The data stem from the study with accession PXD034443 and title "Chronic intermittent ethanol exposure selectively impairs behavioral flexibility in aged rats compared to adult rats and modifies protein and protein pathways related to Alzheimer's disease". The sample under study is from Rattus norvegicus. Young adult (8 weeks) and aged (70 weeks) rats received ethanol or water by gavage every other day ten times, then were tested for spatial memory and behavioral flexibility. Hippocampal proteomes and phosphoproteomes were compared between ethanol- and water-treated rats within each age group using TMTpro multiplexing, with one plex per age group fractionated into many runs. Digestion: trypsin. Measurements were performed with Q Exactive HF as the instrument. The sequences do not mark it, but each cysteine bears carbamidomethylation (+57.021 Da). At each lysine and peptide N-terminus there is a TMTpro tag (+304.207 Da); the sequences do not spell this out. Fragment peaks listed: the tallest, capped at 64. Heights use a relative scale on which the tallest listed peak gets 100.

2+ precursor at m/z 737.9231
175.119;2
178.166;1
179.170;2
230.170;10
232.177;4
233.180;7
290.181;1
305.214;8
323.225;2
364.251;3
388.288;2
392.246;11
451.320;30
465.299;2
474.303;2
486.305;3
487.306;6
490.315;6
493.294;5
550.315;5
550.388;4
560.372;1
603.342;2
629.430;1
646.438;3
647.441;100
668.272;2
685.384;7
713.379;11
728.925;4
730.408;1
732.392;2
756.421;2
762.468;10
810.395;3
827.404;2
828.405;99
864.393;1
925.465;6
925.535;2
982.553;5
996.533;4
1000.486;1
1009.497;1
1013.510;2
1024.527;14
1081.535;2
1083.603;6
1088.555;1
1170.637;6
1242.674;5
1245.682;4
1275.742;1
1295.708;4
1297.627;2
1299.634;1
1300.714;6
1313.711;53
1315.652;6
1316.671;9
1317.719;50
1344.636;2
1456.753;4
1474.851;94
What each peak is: 305.214: cleaved tag, 364.251: a1, 392.246: b1, 451.320: y1, 465.299: a2, 493.294: b2, 550.315: b3, 550.388: y2, 629.430: y3-18, 647.441: y3, 685.384: a4, 713.379: b4, 762.468: y4, 810.395: b5-18, 828.405: b5, 925.465: b6, 925.535: y5, 982.553: y6, 996.533: a7, 1024.527: b7, 1083.603: y7
Sequence: STGYDPVK, 99%
Formula: C54[13C]14H109N11[15N]4O20; Bonds covered: 7 of 7; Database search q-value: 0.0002; Source protein: SUMO-activating enzyme subunit 2 (Uba2, B1WC32); Order taken from the database: none